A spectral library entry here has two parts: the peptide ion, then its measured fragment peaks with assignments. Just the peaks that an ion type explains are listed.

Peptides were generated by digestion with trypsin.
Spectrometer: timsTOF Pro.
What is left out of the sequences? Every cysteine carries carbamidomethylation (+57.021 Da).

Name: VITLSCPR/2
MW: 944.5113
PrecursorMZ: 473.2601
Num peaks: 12
255.144 28 y(2)-NH3
272.172 38 y(2)
414.193 52 y(3)-H2O
432.202 33 y(3)
519.233 313 y(4)
615.294 47 y(5)-NH3
632.315 460 y(5)
674.352 30 b(6)
715.354 35 y(6)-H2O
733.364 999 y(6)
771.402 31 b(7)
846.444 178 y(7)
Confidence in the match: 99%